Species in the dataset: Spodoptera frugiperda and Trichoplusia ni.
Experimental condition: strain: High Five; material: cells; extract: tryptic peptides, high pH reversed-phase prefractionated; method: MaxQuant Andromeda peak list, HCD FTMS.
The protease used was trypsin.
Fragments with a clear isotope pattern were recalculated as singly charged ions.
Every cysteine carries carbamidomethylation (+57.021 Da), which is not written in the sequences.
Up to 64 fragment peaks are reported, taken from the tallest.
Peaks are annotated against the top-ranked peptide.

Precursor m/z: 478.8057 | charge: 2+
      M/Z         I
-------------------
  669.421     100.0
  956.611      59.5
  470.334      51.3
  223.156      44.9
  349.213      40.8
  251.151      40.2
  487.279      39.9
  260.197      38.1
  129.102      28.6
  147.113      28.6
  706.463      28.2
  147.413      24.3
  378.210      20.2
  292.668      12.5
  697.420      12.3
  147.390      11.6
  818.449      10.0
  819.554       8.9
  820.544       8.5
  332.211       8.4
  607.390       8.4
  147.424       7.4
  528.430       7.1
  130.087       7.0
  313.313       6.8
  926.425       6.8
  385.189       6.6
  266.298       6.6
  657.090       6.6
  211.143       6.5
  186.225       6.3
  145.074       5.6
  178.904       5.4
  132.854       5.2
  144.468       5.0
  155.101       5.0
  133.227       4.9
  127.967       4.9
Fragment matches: 147.113 y1, 260.197 y2, 470.334 y4, 607.390 y5, 706.463 y6, 819.554 y7, 251.151 b2, 487.279 b4, 292.668 b5^2, 697.420 b6, 349.213 b6^2, 129.102 y1-H2O, 130.087 y1-NH3, 332.211 b3-H2O, 223.156 a2, 669.421 a6, 956.611 precursor, 211.143 PI internal
Candidates: {"HLVHPIIK": "99%"}
Modified residues: none
Elemental formula: C46H77N13O9
Calculated monoisotopic mass: 955.5967 Da
Mass error: +0.1 ppm
Intensity explained: 77%
Bond coverage: 7 of 7
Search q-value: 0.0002
Protein match: Valine--tRNA ligase (LOC113491923, A0A7E5V9I1)
Location: 348-355
Stretches of unproven order: none